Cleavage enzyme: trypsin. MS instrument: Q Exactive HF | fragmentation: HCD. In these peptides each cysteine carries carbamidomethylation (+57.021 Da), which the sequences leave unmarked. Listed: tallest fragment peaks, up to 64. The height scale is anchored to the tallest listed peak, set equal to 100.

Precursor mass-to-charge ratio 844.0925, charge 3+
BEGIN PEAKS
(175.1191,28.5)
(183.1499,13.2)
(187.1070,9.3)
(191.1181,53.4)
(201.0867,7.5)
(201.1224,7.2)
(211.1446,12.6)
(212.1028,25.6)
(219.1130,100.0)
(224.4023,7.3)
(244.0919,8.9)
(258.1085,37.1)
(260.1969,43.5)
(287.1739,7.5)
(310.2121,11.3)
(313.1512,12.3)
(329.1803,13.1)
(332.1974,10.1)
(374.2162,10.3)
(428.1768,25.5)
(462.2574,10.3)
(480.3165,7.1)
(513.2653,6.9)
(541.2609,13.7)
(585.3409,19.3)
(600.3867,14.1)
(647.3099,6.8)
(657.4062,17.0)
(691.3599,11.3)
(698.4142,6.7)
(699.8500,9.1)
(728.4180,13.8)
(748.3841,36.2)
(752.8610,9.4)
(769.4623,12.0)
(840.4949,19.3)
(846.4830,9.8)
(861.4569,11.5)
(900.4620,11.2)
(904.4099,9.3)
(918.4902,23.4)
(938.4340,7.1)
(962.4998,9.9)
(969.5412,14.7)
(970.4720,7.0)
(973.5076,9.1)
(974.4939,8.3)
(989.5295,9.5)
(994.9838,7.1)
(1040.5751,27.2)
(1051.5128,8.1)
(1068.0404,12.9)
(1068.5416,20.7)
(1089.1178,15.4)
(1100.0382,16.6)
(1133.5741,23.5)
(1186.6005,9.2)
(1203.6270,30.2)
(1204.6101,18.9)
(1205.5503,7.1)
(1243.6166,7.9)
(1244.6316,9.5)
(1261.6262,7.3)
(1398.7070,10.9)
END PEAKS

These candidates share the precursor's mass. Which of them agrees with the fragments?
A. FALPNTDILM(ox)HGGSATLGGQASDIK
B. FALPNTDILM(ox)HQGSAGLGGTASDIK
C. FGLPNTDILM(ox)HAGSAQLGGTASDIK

B, peptide FALPNTDILM(ox)HQGSAGLGGTASDIK.

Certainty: confident
Annotation:
  260.20 y2
  462.26 y4
  691.36 y7
  748.38 y8
  861.46 y9
  918.49 y10
  989.53 y11
  1133.57 y13
  1261.63 y14
  1398.71 y15
  699.85 y15(2+)
  1051.51 y21(2+)
  1100.04 y22(2+)
  219.11 b2
  332.20 b3
  900.46 y10-H2O
  1243.62 y14-H2O
  1244.63 y14-NH3
  1068.04 y22-CH4SO(2+)
  191.12 a2
  183.15 int LP-CO
  211.14 int LP
  212.10 int PN
  313.15 int PNT
  329.18 int SAGL
  428.18 int PNTD
  541.26 int PNTDI
  1068.54 y22-CH4SO(2+)+i